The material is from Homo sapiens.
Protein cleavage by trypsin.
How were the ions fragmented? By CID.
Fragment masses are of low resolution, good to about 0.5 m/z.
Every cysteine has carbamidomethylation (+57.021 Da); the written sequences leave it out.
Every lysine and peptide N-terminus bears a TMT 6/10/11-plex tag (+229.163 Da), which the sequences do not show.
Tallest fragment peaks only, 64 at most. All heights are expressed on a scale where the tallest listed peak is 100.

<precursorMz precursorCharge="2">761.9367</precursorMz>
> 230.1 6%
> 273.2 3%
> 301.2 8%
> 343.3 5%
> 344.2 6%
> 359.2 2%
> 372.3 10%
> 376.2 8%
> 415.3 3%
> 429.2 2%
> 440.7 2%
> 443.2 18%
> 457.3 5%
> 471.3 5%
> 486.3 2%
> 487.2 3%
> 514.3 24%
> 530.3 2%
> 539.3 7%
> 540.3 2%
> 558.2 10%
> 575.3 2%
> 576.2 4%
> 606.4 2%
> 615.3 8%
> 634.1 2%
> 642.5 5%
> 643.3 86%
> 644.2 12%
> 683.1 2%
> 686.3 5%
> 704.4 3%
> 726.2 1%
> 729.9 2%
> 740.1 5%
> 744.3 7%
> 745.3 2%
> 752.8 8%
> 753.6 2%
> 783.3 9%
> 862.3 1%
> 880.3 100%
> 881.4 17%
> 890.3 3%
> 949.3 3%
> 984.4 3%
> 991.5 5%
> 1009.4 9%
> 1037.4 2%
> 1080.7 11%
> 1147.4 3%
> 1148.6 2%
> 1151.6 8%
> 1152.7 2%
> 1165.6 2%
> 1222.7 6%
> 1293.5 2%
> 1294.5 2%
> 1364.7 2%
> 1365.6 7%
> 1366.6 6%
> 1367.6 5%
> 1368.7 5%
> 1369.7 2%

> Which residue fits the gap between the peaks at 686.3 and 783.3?
The residue matching the gap of 97.0 is proline (P), residue mass 97.1.

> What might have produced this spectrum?
#1 AAAAEPPFYK 99%

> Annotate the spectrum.
273.2 a_1, 301.2 b_1, 344.2 a_2, 372.3 b_2, 376.2 y_1, 415.3 a_3, 440.7 y_5 2+, 443.2 b_3, 514.3 b_4, 539.3 y_2, 540.3 y_2 iso1, 576.2 y_8 2+, 615.3 a_5, 643.3 b_5, 644.2 b_5 iso1, 686.3 y_3, 752.8 precursor-H2O 2+, 783.3 y_4, 880.3 y_5, 881.4 y_5 iso1, 984.4 b_8, 991.5 y_6-H2O, 1009.4 y_6, 1080.7 y_7, 1147.4 b_9, 1148.6 b_9 iso1, 1151.6 y_8, 1152.7 y_8 iso1, 1222.7 y_9

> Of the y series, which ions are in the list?
y1, y2, y3, y4, y5, y6, y7, y8 and y9.

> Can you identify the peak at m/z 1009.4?
Ion y_6 is the peak at m/z 1009.4: the last 6 residues (EPPFYK), charge 1+.

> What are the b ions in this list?
b1, b2, b3, b4, b5, b8 and b9.

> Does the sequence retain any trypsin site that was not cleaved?
Missed cleavages: none.